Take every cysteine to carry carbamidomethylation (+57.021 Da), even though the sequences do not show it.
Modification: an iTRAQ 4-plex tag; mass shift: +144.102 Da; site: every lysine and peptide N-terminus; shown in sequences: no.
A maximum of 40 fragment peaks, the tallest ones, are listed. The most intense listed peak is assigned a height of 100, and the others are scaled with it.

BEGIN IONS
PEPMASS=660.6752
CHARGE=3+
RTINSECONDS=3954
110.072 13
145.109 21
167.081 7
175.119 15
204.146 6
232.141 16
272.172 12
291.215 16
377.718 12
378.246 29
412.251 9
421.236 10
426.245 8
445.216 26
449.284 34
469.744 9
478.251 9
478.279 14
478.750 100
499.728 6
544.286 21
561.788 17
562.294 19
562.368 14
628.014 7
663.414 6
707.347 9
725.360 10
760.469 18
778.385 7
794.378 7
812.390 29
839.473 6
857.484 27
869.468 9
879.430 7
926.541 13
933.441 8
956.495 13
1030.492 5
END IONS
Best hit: SYSSKDPS[+79.9663]PTLASK
Estimated confidence: 99%
Modified residues: phosphorylation on S8
Elemental formula: C75[13C]9H139N19[15N]3O30P
Theoretical neutral mass: 1978.9978 Da
Precursor mass error: +3.0 ppm
Bond coverage: 9 of 13
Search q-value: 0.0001
Order taken from the database: Y2-K5, P7-S8
Labelled peaks: 145.109 -> whole tag, 204.146 -> a1, 232.141 -> b1, 291.215 -> y1, 378.246 -> y2, 421.236 -> b5^2, 449.284 -> y3, 469.744 -> b6-H2O^2, 478.750 -> b6^2, 561.788 -> b8-H3PO4^2, 562.294 -> internal-SSKD, 562.368 -> y4, 628.014 -> precursor-H3PO4^3, 663.414 -> y5, 760.469 -> y6, 926.541 -> y8-H3PO4, 956.495 -> b6

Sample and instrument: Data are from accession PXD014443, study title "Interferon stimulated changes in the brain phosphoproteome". The sample is from Mus musculus. Recorded for this sample: material: primary astrocytes; extract: singly phosphorylated peptides; fraction: 2. Digestion protease: trypsin. The measurements were made on Q Exactive.